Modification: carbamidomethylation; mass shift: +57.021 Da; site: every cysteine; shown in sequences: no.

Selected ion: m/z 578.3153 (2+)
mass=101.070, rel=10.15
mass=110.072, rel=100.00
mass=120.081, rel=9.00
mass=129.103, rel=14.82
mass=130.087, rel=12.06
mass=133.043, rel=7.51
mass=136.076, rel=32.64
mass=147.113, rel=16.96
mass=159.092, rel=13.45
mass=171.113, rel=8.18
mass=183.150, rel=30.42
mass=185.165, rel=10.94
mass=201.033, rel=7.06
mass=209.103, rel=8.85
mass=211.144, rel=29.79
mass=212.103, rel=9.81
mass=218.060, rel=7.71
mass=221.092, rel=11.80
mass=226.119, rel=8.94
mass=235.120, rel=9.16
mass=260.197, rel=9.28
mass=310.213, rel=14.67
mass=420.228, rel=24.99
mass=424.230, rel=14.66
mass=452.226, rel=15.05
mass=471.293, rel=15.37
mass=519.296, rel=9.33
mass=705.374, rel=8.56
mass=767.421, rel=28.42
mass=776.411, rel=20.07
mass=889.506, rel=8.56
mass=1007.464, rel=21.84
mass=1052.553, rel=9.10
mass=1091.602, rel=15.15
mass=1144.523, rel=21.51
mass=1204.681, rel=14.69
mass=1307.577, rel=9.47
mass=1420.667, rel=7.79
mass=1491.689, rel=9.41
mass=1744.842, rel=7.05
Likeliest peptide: YGVAFFPNLK (prob. 0.90)
Modifications: none
Precursor error: +3.1 ppm
Protein: Superoxide dismutase [Cu-Zn] (sodC, S5ZKF1)
Neutral mass: 1154.616 Da
Identified fragments: 147.113 (y1) | 260.197 (y2) | 471.293 (y4) | 221.092 (b2) | 129.103 (y1-H2O) | 130.087 (y1-NH3) | 120.081 (F immonium) | 136.076 (Y immonium)
Probable co-eluting peptide: GCPLVIGGPLPHIMAAK [z=3] - 218.060 (b2) | 420.228 (y4) | 767.421 (y7) | 1091.602 (y11) | 1204.681 (y12)

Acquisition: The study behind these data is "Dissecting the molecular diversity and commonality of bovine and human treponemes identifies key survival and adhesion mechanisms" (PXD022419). Recorded for this sample: organism: Treponema pedis; material: cell pellet. The protein sample was treated with trypsin for digestion. Acquisition instrument: Q Exactive.